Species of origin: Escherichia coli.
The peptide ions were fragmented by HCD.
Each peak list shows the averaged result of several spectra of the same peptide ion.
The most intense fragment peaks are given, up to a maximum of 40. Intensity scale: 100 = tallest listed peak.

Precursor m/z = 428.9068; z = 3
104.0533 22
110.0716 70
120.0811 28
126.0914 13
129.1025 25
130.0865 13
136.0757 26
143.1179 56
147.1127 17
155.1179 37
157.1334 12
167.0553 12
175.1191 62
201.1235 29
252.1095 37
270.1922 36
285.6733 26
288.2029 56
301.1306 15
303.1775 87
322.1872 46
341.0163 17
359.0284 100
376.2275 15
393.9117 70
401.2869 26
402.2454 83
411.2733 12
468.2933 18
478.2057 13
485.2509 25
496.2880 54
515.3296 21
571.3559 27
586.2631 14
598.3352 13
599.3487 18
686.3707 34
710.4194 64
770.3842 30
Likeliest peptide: AIHYIGDLVQR (prob. 0.99)
PTMs: none; Calculated monoisotopic mass: 1283.6986 Da; Protein match: DNA-directed RNA polymerase subunit alpha (rpoA, P0A7Z4); Position in protein: 274-284; Organism: Escherichia coli
Ions assigned: 110.0716 is imm(H), 136.0757 is imm(Y), 157.1334 is a2, 175.1191 is y1, 303.1775 is y2, 322.1872 is b3, 402.2454 is y3, 485.2509 is b4, 515.3296 is y4, 598.3352 is b5, 770.3842 is b7